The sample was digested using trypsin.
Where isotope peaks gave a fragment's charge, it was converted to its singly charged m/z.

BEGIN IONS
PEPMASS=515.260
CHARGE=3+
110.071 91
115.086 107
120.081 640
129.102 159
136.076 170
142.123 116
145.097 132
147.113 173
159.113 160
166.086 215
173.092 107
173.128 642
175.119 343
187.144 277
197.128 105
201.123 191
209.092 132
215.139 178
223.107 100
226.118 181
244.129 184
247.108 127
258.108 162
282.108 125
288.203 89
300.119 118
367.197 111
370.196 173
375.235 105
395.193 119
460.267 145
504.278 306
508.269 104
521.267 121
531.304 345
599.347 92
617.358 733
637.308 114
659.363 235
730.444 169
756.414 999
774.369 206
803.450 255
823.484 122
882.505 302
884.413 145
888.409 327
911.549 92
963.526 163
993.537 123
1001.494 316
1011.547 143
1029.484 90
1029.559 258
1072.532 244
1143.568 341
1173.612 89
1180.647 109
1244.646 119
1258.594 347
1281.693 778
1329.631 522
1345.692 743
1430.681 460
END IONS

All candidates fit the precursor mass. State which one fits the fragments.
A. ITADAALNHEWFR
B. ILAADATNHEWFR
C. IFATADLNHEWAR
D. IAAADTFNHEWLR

A

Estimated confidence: high, 99%
Fragment assignments: [(175.119, "y1"), (508.269, "y3"), (637.308, "y4"), (774.369, "y5"), (888.409, "y6"), (1001.494, "y7"), (1072.532, "y8"), (1143.568, "y9"), (1258.594, "y10"), (1329.631, "y11"), (1430.681, "y12"), (215.139, "b2"), (197.128, "b2-H2O"), (187.144, "a2"), (258.108, "internal-ADA"), (110.071, "H immonium"), (120.081, "F immonium")]